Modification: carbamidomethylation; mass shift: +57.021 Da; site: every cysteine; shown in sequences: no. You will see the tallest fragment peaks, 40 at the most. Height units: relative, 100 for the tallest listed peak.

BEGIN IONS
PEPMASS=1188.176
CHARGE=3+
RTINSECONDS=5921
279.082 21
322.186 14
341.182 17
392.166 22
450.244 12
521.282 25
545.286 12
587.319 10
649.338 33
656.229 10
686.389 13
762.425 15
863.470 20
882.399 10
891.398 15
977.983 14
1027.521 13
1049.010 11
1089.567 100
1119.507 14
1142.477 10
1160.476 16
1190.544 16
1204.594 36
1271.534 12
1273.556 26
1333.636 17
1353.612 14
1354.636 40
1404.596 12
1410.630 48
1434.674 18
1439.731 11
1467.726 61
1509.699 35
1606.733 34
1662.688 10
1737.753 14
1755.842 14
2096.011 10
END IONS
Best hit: M[Oxidation]MLPPECGDLLMEEYMGDTEDPETLQAQFR
How sure: 55%
Alternatives: MM[Oxidation]LPPECGDLLMEEYMGDTEDPETLQAQFR, probability 40%
These differ only in where the modification sits.
From protein: Pyrethroid hydrolase Ces2e (Ces2e, Q8BK48)
Protein positions: 379-408
Observed mass: 3561.506 Da
Peak annotations (best match): 279.08 is b2, 322.19 is y2, 392.17 is b3, 450.24 is y3, 521.28 is y4, 545.29 is y9^2, 649.34 is y5, 656.23 is internal PPECGD, 762.43 is y6, 863.47 is y7, 1089.57 is y9, 1142.48 is b10-H2O, 1160.48 is b10, 1204.59 is y10, 1273.56 is b11, 1333.64 is y11, 1404.60 is b12, 1434.67 is y12, 1606.73 is y14, 1662.69 is b14, 1737.75 is y15

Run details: Biological source: Mus musculus. Sample conditions: strain: C57BL/6; material: jejunum enterocytes. The proteins had been digested by trypsin. The spectra were recorded with HCD fragmentation.